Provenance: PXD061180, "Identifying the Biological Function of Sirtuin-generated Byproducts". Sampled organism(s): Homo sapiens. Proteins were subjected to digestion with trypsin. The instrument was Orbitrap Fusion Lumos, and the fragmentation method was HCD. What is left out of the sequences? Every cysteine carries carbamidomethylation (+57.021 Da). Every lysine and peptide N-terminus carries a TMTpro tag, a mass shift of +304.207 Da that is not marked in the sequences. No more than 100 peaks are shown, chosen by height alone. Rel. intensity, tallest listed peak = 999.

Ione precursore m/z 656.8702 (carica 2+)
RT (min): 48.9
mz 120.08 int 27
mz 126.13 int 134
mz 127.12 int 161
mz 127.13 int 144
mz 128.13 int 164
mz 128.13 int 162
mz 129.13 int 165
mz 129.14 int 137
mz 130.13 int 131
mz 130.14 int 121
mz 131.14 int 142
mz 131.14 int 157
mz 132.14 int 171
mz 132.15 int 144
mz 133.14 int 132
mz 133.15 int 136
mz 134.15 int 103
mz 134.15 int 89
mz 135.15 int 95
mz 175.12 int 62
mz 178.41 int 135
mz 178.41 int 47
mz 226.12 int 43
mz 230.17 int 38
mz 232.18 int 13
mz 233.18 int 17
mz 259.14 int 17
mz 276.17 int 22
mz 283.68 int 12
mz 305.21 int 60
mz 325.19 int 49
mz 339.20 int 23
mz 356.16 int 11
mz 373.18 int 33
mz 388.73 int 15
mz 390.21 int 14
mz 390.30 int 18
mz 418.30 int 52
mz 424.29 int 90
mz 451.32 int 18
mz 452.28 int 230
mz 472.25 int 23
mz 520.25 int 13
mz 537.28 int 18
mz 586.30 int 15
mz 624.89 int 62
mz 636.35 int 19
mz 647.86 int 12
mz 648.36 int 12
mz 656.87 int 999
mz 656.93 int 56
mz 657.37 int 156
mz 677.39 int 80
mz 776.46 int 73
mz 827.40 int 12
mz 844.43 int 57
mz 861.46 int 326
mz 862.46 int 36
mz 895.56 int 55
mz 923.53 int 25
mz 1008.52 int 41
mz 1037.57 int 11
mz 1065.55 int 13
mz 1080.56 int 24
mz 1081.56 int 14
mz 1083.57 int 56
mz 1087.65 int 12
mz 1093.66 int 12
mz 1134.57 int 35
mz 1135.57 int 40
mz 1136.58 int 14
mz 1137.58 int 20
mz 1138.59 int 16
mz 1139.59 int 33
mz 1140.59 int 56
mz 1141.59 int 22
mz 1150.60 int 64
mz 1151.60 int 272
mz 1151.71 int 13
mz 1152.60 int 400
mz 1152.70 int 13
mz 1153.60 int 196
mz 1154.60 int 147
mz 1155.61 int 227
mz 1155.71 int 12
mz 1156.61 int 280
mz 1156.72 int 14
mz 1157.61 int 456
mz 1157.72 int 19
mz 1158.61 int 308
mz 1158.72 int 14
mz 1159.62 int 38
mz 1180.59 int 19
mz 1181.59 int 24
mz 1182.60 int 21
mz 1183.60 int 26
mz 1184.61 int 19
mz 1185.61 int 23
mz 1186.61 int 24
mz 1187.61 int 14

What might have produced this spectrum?
FPQVFNTR
Chance of being right: 0.99

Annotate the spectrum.
ion	m/z
p^2+	656.87
y(7)	861.46
b(1)	452.28
reporter ion	132.14
reporter ion	129.13
reporter ion	128.13
reporter ion	128.13
reporter ion	127.12
reporter ion	131.14
p^2+ isotope	657.37
reporter ion	132.15
reporter ion	127.13
reporter ion	131.14
reporter ion	129.14
reporter ion	133.15
reporter ion	126.13
reporter ion	133.14
reporter ion	130.13
reporter ion	130.14
reporter ion	134.15
reporter ion	135.15
a(1)	424.29
reporter ion	134.15
b(3)	677.39
b(4)	776.46
y(1)	175.12
tag ion	305.21
y(7)-NH3	844.43
PQV internal	325.19
y(7) isotope	862.46
y(3)-NH3	373.18
imm F	120.08
b(5)	923.53
PQVF internal	472.25
y(2)	276.17
y(5)	636.35
y(4)	537.28
y(2)-NH3	259.14
PQVFN internal	586.30
y(3)	390.21
y(4)-NH3	520.25
p-H2O^2+	647.86
p-NH3^2+	648.36
b(6)	1037.57

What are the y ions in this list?
y1, y2, y3, y4, y5 and y7.

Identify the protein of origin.
Transcription termination factor 3, mitochondrial (MTERF3, Q96E29), residues 351 to 358.

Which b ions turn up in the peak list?
b1, b3, b4, b5 and b6.

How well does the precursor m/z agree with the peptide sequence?
The expected m/z is 656.8703, making the error -0.1 ppm.